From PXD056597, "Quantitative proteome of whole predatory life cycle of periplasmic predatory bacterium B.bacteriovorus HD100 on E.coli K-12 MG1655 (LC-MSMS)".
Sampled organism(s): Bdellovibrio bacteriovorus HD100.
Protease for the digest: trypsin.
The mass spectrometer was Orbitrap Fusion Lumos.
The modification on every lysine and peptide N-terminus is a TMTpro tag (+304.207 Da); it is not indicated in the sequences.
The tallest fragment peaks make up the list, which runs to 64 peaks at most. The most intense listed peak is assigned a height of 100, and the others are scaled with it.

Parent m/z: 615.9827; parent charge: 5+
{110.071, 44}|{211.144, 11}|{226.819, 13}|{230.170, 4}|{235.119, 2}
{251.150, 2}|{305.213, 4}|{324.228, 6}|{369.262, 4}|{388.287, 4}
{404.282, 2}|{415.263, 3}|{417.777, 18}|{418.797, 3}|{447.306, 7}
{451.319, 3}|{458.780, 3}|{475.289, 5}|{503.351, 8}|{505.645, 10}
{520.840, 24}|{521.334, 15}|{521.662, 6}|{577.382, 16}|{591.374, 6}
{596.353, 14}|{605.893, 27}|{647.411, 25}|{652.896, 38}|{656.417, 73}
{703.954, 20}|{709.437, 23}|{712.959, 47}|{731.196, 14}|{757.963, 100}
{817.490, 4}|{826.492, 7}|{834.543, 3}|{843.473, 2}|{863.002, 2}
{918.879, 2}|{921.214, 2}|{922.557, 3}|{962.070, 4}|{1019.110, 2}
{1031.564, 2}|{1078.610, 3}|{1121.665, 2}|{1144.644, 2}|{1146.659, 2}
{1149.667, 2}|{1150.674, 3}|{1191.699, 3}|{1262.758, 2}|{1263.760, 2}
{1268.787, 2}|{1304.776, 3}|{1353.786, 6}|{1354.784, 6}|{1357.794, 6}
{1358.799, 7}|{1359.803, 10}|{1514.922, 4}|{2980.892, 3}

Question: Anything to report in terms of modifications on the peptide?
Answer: No, there is none to report.

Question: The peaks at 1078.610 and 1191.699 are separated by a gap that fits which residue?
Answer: They sit 113.089 apart, and that matches leucine or isoleucine (L/I) (residue mass 113.084).

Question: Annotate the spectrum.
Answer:
834.543	y4
417.777	y4(2+)
475.289	y5(2+) +D
1078.610	y6 +E
1191.699	y7 +L
596.353	y7(2+)
1304.776	y8 +L
652.896	y8(2+)
709.437	y9(2+) +L
1514.922	y10 +P
757.963	y10(2+)
505.645	y10(3+)
826.492	y11(2+) +H
962.070	y14(2+) +GTL
369.262	b1(2+) +K
418.797	b2(2+) +V
447.306	b3(2+) +G
520.840	b4(2+) +F
577.382	b5(2+) +I
605.893	b6(2+) +G
656.417	b7(2+) +T
712.959	b8(2+) +L
591.374	b11(3+) +HPL
1121.665	b15(2+)
817.490	y11-18(2+)
647.411	b7-18(2+)
703.954	b8-18(2+)
211.144	PL internal
235.119	HP internal
251.150	LH internal
324.228	PLL internal
110.071	immonium H
305.213	cleaved tag

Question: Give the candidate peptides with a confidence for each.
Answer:
1. KVGFIGTLHPLLLEDNKIR | 0.99

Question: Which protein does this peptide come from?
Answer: Phenylalanine--tRNA ligase beta subunit (pheT, Q6MMJ1), residues 675 to 693.